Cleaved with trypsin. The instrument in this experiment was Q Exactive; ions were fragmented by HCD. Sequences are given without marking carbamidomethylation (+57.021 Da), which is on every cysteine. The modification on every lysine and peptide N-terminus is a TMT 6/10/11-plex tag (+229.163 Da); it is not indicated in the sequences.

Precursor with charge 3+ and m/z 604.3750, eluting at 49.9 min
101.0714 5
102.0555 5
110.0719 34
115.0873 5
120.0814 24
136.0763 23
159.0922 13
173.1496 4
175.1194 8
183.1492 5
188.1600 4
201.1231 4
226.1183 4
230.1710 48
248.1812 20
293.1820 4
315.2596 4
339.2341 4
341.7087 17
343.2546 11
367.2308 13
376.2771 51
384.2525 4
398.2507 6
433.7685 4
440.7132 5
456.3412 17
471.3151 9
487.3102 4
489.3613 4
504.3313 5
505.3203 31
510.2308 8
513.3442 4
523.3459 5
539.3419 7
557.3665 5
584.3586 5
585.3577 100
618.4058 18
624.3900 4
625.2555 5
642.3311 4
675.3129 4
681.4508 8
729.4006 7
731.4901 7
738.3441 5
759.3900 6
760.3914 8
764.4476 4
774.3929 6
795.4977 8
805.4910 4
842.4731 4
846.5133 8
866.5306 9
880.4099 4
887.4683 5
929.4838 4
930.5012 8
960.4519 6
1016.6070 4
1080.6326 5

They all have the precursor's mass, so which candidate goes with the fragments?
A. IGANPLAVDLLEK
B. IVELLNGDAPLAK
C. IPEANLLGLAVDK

Answer: A, IGANPLAVDLLEK. Matched ions (b and y): 11 for A, 2 for B and 2 for C.

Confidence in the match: confident
Peak labels:
imm(E): 102.0555
tag ion: 230.1710
a1: 315.2596
b1: 343.2546
y1: 376.2771
b3: 471.3151
y2-H2O: 487.3102
y2: 505.3203
a4: 557.3665
b4: 585.3577
y3: 618.4058
y4: 731.4901
b6: 795.4977
y5: 846.5133
b7: 866.5306
b9: 1080.6326